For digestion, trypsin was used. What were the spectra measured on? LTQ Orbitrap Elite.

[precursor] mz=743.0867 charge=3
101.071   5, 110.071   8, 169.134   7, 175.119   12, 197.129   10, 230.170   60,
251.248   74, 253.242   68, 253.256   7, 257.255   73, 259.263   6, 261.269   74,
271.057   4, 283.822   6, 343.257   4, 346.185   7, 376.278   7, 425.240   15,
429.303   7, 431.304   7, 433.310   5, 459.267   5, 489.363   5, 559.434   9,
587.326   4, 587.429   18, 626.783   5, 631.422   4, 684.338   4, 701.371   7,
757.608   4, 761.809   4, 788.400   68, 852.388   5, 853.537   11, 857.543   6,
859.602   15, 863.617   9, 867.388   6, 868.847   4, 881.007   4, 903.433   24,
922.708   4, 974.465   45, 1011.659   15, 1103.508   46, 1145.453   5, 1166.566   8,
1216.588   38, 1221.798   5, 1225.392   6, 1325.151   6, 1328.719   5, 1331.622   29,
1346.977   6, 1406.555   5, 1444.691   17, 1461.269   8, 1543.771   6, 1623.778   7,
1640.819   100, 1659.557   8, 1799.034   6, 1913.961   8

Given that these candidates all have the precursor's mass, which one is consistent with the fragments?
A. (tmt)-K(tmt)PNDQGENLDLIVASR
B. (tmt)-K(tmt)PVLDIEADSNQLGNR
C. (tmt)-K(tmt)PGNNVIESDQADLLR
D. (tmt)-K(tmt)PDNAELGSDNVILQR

Option B, (tmt)-K(tmt)PVLDIEADSNQLGNR. b and y ions matched: 4 for A, 16 for B, 4 for C and 4 for D.

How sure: confident, 99%
Fragment assignments:
immonium Q	101.071
int(PV-CO)	169.134
y1	175.119
int(PV)	197.129
tag ion	230.170
y3	346.185
int(PVLD)	425.240
y4	459.267
a1	559.434
y5	587.326
b1	587.429
y6-NH3	684.338
y6	701.371
y7	788.400
y8	903.433
y9	974.465
b5	1011.659
y10	1103.508
y11	1216.588
y12	1331.622
y13	1444.691
y14	1543.771
y15	1640.819